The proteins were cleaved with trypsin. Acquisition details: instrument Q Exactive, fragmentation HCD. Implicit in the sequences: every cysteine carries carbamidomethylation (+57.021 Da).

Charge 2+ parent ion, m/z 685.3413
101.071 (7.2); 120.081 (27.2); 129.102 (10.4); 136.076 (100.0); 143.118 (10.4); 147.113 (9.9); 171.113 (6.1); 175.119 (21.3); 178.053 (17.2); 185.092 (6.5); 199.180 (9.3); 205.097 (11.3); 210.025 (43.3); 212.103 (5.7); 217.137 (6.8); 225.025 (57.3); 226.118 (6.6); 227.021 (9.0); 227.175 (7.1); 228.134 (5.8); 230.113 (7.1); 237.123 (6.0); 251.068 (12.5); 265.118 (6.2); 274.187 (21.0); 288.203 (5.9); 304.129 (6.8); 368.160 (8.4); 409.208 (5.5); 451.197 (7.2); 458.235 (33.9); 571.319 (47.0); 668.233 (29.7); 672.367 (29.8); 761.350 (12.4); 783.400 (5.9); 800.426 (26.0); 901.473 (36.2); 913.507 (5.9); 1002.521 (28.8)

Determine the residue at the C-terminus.
R, arginine.

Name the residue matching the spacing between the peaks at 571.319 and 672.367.
Here the gap is 101.048, a match for threonine (T) with its residue mass of 101.048.

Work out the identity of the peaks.
  175.119 y1 +R
  274.187 y2 +V
  571.319 y5 +PAE
  672.367 y6 +T
  800.426 y7 +Q
  901.473 y8 +T
  1002.521 y9 +T
  205.097 b2 +FG
  368.160 b3 +Y
  783.400 y7-NH3
  451.197 b4-H2O
  212.103 int(TQ-H2O)
  230.113 int(TQ)
  237.123 int(YT-CO)
  265.118 int(YT)
  101.071 imm Q
  120.081 imm F
  136.076 imm Y

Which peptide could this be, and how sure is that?
  FGYTTQTPAEVR: almost certain

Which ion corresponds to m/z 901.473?
At m/z 901.473 the ion is y8, which denotes the last 8 residues (TQTPAEVR), charge 1+.

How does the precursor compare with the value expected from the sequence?
The calculated m/z comes out at 685.3410, for an error of +0.5 ppm.